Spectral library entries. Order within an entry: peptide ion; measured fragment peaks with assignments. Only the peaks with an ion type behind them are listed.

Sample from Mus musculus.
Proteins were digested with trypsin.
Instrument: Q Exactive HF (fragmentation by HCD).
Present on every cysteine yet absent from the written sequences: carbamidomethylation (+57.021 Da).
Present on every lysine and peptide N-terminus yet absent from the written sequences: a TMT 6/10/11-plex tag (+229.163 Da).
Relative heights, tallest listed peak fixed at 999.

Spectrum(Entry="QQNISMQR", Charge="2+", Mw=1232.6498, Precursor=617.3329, mass=[158.092, 175.119, 191.085, 219.080, 230.170, 243.109, 260.106, 286.151, 303.178, 330.234, 356.193, 358.229, 417.191, 434.218, 458.292, 486.287, 503.239, 504.224, 521.251, 572.336, 600.331, 634.333, 685.419, 713.413, 731.350, 748.375, 782.434, 800.447, 859.411, 876.436, 931.490], rel=[151, 790, 96, 59, 999, 154, 69, 239, 110, 277, 64, 417, 62, 68, 69, 271, 34, 32, 101, 111, 710, 91, 120, 201, 61, 107, 72, 280, 30, 168, 47], ann=["y1-17", "y1", "int(SM-28)", "int(SM)", "tag ion", "int(QN)", "int(MQ)", "y2-17", "y2", "a1", "int(QNI)", "b1", "y3-17", "y3", "a2", "b2", "y4-18", "y4-17", "y4", "a3", "b3", "y5", "a4", "b4", "y6-17", "y6", "b5-18", "b5", "y7-17", "y7", "b6"])
Probability correct: 99%

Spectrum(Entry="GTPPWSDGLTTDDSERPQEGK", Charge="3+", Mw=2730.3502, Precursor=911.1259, mass=[159.092, 171.113, 226.119, 230.170, 256.144, 259.197, 284.139, 287.192, 360.244, 370.229, 371.171, 373.183, 376.275, 381.192, 388.239, 433.297, 467.282, 468.225, 472.280, 486.199, 562.340, 580.318, 583.251, 637.831, 690.399, 740.429, 768.427, 787.452, 881.446, 926.527, 970.483, 1027.506, 1159.629, 1274.654, 1591.779, 1592.782, 1761.890, 1762.891], rel=[319, 90, 92, 999, 200, 147, 170, 512, 861, 135, 63, 52, 110, 131, 930, 447, 54, 81, 54, 87, 182, 275, 236, 189, 65, 118, 63, 585, 72, 53, 141, 88, 151, 97, 62, 79, 61, 76], ann=["W immonium", "int(GL)", "int(PQ)", "tag ion", "int(PW-28)", "a1", "int(PW)", "b1", "a2", "b2-18", "int(PWS)", "int(SER)", "y1", "int(PPW)", "b2", "y2", "b3-18", "int(PPWS)", "y6^2+", "int(PWSD)", "y3", "y8^2+", "int(PPWSD)", "y9^2+", "y4", "a5", "b5", "y5", "y14^2+", "y6-17", "b7", "b8", "y8", "y9", "y12", "y12 13C", "y14", "y14 13C"])
Probability correct: 99%

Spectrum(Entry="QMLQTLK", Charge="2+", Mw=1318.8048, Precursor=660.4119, mass=[197.128, 215.139, 230.170, 242.150, 330.233, 358.228, 376.275, 461.274, 489.269, 489.360, 574.359, 590.407, 602.353, 701.438, 702.415, 718.466, 730.412, 813.449, 831.461, 831.551, 962.593], rel=[22, 50, 999, 17, 197, 401, 354, 100, 321, 143, 72, 181, 221, 36, 19, 85, 190, 21, 80, 72, 69], ann=["int(TL-18)", "int(TL)", "tag ion", "int(LQ)", "a1", "b1", "y1", "a2", "b2", "y2", "a3", "y3", "b3", "y4-17", "a4", "y4", "b4", "b5-18", "b5", "y5", "y6"])
Probability correct: 99%

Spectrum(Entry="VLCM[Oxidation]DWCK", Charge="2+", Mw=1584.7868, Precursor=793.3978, mass=[230.170, 301.243, 329.238, 376.275, 442.322, 536.306, 574.358, 602.354, 722.386, 761.403, 800.417, 837.413, 1080.480, 1193.561], rel=[999, 84, 107, 212, 60, 56, 11, 33, 89, 27, 64, 13, 13, 20], ann=["tag ion", "a1", "b1", "y1", "b2", "y2", "a3", "b3", "y3", "prec-64^2+", "b5-64", "y4", "y6-64", "y7-64"])
Probability correct: 90%

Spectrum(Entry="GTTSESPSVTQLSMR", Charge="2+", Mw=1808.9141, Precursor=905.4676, mass=[158.093, 175.119, 230.170, 259.197, 287.192, 289.133, 306.159, 360.244, 385.208, 388.239, 393.192, 461.291, 489.287, 506.275, 548.324, 576.319, 677.367, 705.363, 774.382, 792.393, 958.466, 976.477, 1018.533, 1105.567], rel=[114, 527, 999, 70, 200, 96, 93, 237, 59, 304, 69, 64, 260, 71, 84, 91, 117, 460, 67, 431, 78, 127, 86, 130], ann=["y1-17", "y1", "tag ion", "a1", "b1", "y2-17", "y2", "a2", "int(PSVT)", "b2", "y3", "a3", "b3", "y4", "a4", "b4", "a5", "b5", "b6-18", "b6", "b8-18", "b8", "y9", "y10"])
Probability correct: 99%